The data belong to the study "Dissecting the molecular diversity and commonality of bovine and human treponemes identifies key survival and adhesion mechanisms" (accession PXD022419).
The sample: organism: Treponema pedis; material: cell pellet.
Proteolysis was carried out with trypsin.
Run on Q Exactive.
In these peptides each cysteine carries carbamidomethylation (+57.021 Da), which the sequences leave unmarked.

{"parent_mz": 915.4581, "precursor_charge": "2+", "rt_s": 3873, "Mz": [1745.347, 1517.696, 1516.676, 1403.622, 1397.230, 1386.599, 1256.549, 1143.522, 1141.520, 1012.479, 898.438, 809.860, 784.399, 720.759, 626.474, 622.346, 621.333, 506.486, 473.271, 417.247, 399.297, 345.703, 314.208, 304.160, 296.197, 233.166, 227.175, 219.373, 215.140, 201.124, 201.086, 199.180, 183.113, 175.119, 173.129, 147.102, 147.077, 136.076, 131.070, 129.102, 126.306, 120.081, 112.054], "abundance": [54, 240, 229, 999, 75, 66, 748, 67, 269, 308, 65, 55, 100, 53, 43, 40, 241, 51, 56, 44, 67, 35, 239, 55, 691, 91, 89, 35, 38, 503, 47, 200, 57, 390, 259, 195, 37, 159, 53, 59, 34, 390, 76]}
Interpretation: ISILFDENNYGFIER - secure, 99%
Cleavages seen: 12 of 14
From protein: PDZ domain-containing protein (TPE_1004, S5ZTN6)
Location: 333-347
Assignments: 120.081 Imm-F | 136.076 Imm-Y | 173.129 a2 | 175.119 y1 | 183.113 b2-H2O | 199.180 internal-IL-CO | 201.124 b2 | 227.175 internal-IL | 296.197 b3-H2O | 304.160 y2 | 314.208 b3 | 417.247 y3 | 621.333 y5 | 784.399 y6 | 898.438 y7 | 1012.479 y8 | 1141.520 y9 | 1256.549 y10 | 1386.599 y11-NH3 | 1403.622 y11